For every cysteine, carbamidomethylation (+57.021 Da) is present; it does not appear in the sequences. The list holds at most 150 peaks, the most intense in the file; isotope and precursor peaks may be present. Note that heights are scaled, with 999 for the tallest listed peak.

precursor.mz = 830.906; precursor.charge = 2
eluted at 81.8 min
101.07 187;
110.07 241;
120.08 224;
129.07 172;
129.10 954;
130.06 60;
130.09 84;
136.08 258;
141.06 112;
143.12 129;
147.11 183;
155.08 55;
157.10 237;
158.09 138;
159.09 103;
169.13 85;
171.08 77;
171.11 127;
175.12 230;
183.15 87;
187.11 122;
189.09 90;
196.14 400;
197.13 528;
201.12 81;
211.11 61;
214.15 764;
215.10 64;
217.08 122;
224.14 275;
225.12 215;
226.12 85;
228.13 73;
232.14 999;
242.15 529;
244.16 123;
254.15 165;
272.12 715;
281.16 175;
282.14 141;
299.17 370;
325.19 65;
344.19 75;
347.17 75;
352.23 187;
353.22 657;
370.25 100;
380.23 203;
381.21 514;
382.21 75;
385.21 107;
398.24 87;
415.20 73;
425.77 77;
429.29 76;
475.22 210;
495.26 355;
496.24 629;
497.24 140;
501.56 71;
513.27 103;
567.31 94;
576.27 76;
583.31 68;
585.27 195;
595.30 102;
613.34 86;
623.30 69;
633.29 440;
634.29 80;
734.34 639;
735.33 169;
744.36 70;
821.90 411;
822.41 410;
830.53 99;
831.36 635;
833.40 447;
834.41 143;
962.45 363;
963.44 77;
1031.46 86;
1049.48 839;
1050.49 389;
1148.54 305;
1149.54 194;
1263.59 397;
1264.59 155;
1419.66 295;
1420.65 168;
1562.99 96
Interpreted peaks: {"101.07": "a1", "129.07": "int(GA)", "129.10": "int(GV-CO)", "143.12": "int(LG-CO)", "157.10": "int(GV)", "158.09": "y1-NH3", "171.11": "int(LG)", "175.12": "y1", "187.11": "int(VS)", "189.09": "int(SE-CO)", "201.12": "int(VT)", "214.15": "a2", "215.10": "int(VD)", "217.08": "int(SE)", "224.14": "b2-H2O", "225.12": "b2-NH3", "232.14": "y2", "242.15": "b2", "272.12": "int(GVD)", "281.16": "b3-H2O", "282.14": "b3-NH3", "299.17": "b3", "347.17": "y3", "370.25": "a4", "380.23": "b4-H2O", "381.21": "b4-NH3", "382.21": "b4-NH3+i", "398.24": "b4", "475.22": "y5", "495.26": "b5-H2O", "496.24": "b5-NH3", "497.24": "b5-NH3+i", "513.27": "b5", "576.27": "y6", "595.30": "b6-NH3", "633.29": "y7", "634.29": "y7+i", "734.34": "y8", "821.90": "prec-H2O^2", "822.41": "prec-H2O^2+i", "833.40": "y9", "834.41": "y9+i", "962.45": "y10", "1031.46": "y11-H2O", "1049.48": "y11", "1148.54": "y12", "1149.54": "y12+i", "1263.59": "y13", "1264.59": "y13+i", "1419.66": "y15", "1420.65": "y15+i"}
Candidate peptides:
#1 QLGVDVSEVTGTGAN[+0.9840]GR (0.99)
Share of listed intensity explained: 70%
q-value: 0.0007
Neutral mass: 1659.797 Da
Order not fixed by the main ion series: Q1-L2, G13-A14

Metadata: Digestion: trypsin. Peptides were fragmented with HCD and the spectra were recorded on Q Exactive.